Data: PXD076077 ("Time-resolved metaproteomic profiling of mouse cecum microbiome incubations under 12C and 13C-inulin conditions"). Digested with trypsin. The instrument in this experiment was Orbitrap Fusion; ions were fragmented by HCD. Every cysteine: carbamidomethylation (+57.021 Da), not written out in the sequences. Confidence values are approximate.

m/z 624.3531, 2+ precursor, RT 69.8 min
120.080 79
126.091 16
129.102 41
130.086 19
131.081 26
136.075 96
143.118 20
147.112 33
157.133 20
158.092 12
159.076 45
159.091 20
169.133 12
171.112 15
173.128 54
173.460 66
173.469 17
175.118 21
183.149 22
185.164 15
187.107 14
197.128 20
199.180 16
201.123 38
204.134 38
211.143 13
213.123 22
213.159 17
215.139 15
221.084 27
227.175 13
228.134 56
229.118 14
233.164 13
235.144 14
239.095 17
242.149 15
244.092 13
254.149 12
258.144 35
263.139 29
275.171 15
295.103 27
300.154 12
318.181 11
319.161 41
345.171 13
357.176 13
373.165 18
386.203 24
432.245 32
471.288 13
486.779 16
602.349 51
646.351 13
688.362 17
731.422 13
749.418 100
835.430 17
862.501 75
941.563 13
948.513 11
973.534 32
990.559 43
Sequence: SAVQLFGILDGK
Confidence: 99%
Modifications: none; Molecular formula: C57H94N14O17; Monoisotopic mass: 1246.6921 Da; Neutral mass: 1246.692 Da; Residues the ladder does not order: S1-A2, G7-I8
What each peak is: y1 (147.11); y2 (204.13); y3 (319.16); y4 (432.25); y6 (602.35); y7 (749.42); y8 (862.50); y9 (990.56); b2 (159.08); b3 (258.14); b4 (386.20); b6 (646.35); y1-H2O (129.10); y1-NH3 (130.09); y2-NH3 (187.11); y9-NH3 (973.53); y9-H2O²⁺ (486.78); a2 (131.08); int AV-CO (143.12); int AV (171.11); int IL-CO (199.18); int LD-CO (201.12); int IL (227.18); int VQ (228.13); int LD (229.12); int QL (242.15); int LFG (318.18); F immonium (120.08)